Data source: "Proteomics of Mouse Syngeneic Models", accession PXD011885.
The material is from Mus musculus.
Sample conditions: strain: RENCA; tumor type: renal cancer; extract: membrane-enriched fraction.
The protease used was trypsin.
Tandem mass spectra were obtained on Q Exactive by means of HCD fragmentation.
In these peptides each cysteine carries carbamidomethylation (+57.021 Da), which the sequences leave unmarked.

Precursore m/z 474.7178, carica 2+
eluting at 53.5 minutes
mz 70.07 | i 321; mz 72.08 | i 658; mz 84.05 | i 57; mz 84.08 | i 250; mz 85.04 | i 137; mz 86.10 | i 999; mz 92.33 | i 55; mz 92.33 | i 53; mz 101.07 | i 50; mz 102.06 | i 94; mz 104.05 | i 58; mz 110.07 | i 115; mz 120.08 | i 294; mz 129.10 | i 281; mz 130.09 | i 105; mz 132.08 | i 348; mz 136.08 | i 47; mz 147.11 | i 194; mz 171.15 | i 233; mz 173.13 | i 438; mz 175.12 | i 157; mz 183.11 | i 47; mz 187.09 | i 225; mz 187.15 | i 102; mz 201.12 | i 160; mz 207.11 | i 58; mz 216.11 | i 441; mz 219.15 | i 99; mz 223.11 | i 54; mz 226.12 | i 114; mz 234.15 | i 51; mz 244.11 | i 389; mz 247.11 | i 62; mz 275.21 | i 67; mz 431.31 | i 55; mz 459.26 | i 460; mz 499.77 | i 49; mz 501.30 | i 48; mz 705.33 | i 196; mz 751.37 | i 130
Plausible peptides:
1. GWMDPQSK | 99%
Modifications: none | Bond coverage: 4 of 7 | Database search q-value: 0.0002 | Observed mass: 947.421 Da
Fragment annotation:
* 147.11 = y1+
* 234.15 = y2+
* 459.26 = y4+
* 705.33 = y6+
* 244.11 = b2+
* 129.10 = y1-H2O+
* 130.09 = y1-NH3+
* 216.11 = a2+
* 70.07 = immonium P
* 84.05 = immonium Q-NH3
* 84.08 = immonium K-NH3
* 101.07 = immonium Q
* 104.05 = immonium M